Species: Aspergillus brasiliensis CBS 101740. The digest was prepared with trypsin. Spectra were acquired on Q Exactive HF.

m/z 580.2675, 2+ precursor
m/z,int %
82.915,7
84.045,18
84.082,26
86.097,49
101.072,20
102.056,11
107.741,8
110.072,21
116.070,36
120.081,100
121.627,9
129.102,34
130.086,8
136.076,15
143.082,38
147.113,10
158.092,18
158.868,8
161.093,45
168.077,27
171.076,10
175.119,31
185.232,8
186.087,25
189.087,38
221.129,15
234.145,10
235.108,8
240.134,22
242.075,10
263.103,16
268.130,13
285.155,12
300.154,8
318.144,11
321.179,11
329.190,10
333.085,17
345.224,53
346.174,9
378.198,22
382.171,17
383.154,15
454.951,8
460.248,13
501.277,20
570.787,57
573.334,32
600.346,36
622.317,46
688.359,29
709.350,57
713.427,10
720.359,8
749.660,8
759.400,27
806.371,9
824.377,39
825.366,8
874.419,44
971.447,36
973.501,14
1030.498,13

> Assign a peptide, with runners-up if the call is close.
STFDSPFGSSK (confidence 99%)

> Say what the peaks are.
[(147.113, "y1"), (234.145, "y2"), (321.179, "y3"), (378.198, "y4"), (622.317, "y6"), (709.350, "y7"), (824.377, "y8"), (971.447, "y9"), (189.087, "b2"), (129.102, "y1-H2O"), (130.086, "y1-NH3"), (346.174, "y7-H2O(2+)"), (806.371, "y8-H2O"), (171.076, "b2-H2O"), (318.144, "b3-H2O"), (161.093, "a2"), (84.082, "Imm-K-NH3"), (120.081, "Imm-F")]